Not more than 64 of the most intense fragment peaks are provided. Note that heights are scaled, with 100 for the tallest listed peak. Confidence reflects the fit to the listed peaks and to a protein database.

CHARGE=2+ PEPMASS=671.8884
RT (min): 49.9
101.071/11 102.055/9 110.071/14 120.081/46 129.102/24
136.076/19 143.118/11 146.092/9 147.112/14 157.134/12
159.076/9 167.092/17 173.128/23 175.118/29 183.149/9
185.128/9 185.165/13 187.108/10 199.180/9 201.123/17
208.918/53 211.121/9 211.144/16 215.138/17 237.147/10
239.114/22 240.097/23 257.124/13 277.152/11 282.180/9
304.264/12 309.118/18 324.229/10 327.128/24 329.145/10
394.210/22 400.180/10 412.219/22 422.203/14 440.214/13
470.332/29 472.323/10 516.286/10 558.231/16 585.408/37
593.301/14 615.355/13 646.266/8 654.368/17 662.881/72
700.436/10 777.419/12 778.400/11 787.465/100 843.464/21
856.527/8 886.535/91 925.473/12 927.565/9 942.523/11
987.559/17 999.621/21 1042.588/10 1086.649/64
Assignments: 175.118 (y1 +R), 472.323 (y4 +LAL), 585.408 (y5 +L), 700.436 (y6 +D), 787.465 (y7 +S), 886.535 (y8 +V), 999.621 (y9 +I), 1086.649 (y10 +S), 257.124 (b2 +QQ), 239.114 (b2-H2O), 240.097 (b2-NH3), 327.128 (b3-NH3), 440.214 (b4-NH3), 101.071 (a1), 662.881 (parent-H2O++), 157.134 (internal LA-CO), 173.128 (internal SI-CO), 185.128 (internal LA), 187.108 (internal VS), 201.123 (internal SI)
Rank 1: QQSIVSDLLALR, probability 99%
Modified residues: none
Calculated monoisotopic mass: 1341.7616 Da
Error: +0.5 ppm
Intensity explained: 48%
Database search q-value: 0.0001
Organism: Toxoplasma gondii

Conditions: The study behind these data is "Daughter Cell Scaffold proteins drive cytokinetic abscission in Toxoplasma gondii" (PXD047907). Taxon: Toxoplasma gondii GT1. For digestion, trypsin was used. The instrument was Q Exactive.